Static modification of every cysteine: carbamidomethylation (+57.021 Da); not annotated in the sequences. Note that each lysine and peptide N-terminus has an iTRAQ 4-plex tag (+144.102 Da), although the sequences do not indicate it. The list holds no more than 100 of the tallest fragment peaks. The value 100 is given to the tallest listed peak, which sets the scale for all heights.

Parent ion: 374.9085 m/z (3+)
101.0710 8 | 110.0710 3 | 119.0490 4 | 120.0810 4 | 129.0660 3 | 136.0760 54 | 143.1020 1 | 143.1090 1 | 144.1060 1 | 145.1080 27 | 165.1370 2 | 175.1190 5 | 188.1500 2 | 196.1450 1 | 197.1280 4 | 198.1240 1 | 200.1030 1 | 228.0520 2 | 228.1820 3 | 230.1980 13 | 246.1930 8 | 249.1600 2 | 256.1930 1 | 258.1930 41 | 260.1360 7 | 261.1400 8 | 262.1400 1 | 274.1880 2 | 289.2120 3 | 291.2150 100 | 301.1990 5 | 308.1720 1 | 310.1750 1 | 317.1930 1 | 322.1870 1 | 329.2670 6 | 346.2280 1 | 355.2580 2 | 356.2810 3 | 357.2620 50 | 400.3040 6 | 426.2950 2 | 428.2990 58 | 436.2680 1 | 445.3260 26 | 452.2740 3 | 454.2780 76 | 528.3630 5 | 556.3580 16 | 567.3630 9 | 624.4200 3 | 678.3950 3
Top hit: LVAQLYK (confidence 99%)
Modifications: only the fixed ones | Formula: C48[13C]6H91N11[15N]2O12 | Theoretical neutral mass: 1121.7052 Da | Mass error: -1.4 ppm | Share of listed intensity explained: 80% | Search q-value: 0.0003 | Neutral mass: 1121.704 Da | Order not shown by the fragments: none
Matched peaks: 291.2150: y1, 454.2780: y2, 428.2990: b3, 136.0760: Y immonium, 357.2620: b2, 258.1930: b1, 145.1080: intact tag, 556.3580: b4, 230.1980: a1, 567.3630: y3, 101.0710: Q immonium, 329.2670: a2, 400.3040: a3, 528.3630: a4, 678.3950: y4-NH3, 274.1880: y1-NH3, 436.2680: y2-H2O, 200.1030: internal AQ

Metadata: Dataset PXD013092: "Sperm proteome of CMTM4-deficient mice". This sample is of Mus musculus origin. The sample: material: sperm; itraq mix: Cmtm4 knockout and wild type. Digestion of the proteins employed trypsin. The instrument was Q Exactive.